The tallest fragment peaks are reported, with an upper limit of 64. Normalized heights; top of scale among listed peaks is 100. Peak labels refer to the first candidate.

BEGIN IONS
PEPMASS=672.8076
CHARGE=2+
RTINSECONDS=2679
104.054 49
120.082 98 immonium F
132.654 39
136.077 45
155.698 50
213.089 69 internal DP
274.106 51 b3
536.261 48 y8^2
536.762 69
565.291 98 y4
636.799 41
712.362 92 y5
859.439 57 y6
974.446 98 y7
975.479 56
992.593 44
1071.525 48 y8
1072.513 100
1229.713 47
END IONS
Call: TGDPDFFFGRW
Conf.: 0.99
Not ruled out: none in contention
Modified residues: none
Theoretical neutral mass: 1343.5935 Da
Error: +5.3 ppm
Explained intensity: 55%
Backbone bonds with an ion: 5 of 10
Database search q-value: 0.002
Protein: Peptide/nickel transport system substrate-binding protein (SAMN02745219_00745, A0A1M6CT31)
Protein positions: 2-12
Observed mass: 1343.601 Da
Order not fixed by the main ion series: T1-D3, F8-W11

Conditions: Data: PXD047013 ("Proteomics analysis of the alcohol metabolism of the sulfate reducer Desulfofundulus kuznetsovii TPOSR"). Species: Desulfofundulus sp. TPOSR. Sample details: strain: TPOSR (DSM 110707); genome: GCF_011393055.1; material: cells; treatment: methanol (20 mM) as electron donor; time: mid-exponential phase. Enzyme used for proteolysis: trypsin. Instrument and fragmentation method: Orbitrap Exploris 480, HCD.